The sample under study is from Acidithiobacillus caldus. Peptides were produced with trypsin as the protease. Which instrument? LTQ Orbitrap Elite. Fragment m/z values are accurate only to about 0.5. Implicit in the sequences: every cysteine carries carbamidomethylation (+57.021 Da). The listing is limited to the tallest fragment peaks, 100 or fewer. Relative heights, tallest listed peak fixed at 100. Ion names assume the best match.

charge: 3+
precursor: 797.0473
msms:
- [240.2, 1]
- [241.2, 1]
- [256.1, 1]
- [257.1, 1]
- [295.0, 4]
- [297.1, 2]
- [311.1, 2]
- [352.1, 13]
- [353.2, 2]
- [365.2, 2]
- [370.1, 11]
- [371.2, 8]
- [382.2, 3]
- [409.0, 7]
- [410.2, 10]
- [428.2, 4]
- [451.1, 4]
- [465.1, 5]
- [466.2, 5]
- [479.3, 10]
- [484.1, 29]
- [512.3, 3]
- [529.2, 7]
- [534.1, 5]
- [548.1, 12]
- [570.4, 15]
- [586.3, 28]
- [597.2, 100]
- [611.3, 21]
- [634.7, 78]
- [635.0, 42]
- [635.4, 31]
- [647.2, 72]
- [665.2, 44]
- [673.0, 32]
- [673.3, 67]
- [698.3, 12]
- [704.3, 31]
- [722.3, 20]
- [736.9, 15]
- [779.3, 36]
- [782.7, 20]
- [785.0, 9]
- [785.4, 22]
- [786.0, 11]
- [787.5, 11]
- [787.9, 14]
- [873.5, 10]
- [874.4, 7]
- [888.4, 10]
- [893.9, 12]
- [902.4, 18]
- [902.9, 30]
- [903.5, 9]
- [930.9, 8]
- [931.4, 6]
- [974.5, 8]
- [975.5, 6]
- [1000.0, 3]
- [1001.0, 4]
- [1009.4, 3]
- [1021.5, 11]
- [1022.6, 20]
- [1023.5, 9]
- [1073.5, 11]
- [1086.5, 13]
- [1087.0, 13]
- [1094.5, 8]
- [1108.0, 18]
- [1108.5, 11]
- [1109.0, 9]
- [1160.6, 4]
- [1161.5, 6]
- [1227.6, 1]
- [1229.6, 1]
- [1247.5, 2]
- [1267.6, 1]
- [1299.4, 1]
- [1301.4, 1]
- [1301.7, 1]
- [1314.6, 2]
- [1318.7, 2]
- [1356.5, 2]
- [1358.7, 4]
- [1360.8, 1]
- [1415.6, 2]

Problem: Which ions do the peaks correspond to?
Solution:
409.0 y7++
512.3 y4-NH3+
529.2 y4+
586.3 y5+
634.7 y16+++
673.3 y17+++
698.3 y6-NH3+
736.9 y13++
787.5 b14++
873.5 y8+
902.4 b16++
930.9 b17++
974.5 y9+
975.5 y9+ iso1
1000.0 y17-H2O++
1073.5 y10+
1108.0 b20++
1160.6 b10+
1229.6 y11+
1358.7 y12+
1415.6 b12+

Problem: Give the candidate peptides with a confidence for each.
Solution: VTGDDWSRNERVTGTEGPWAR
Match probability: 99%

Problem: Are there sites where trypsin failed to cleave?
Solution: 2, namely after R8 and R11.

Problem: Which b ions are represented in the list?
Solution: b10, b12, b14, b16, b17 and b20.